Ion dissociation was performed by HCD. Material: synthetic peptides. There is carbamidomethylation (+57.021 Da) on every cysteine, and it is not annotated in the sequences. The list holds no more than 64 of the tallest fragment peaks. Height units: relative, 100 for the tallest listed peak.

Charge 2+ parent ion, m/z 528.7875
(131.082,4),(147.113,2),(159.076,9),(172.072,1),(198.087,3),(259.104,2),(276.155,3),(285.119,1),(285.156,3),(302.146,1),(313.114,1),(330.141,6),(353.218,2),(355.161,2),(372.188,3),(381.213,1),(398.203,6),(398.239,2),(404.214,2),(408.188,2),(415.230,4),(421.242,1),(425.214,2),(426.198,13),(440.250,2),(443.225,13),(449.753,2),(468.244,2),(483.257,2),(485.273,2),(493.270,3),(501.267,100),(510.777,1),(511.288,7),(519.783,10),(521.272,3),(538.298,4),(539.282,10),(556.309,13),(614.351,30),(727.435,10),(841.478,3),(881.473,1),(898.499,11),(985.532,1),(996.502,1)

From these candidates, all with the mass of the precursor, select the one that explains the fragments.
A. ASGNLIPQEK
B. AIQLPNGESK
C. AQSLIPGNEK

A fits best. Count of matched b and y ions: 16 for A, 3 for B and 4 for C.

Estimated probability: 99%
Interpreted peaks: 147.113 -> y1 | 276.155 -> y2 | 404.214 -> y3 | 501.267 -> y4 | 614.351 -> y5 | 727.435 -> y6 | 841.478 -> y7 | 421.242 -> y7++ | 898.499 -> y8 | 449.753 -> y8++ | 985.532 -> y9 | 493.270 -> y9++ | 159.076 -> b2 | 330.141 -> b4 | 443.225 -> b5 | 556.309 -> b6 | 483.257 -> y4-H2O | 881.473 -> y8-NH3 | 198.087 -> b3-H2O | 313.114 -> b4-NH3 | 425.214 -> b5-H2O | 426.198 -> b5-NH3 | 538.298 -> b6-H2O | 539.282 -> b6-NH3 | 131.082 -> a2 | 302.146 -> a4 | 415.230 -> a5 | 519.783 -> precursor-H2O++ | 172.072 -> GN internal | 259.104 -> SGN internal | 285.156 -> GNL internal | 355.161 -> PQE internal | 372.188 -> SGNL internal | 398.239 -> GNLI internal | 468.244 -> IPQE internal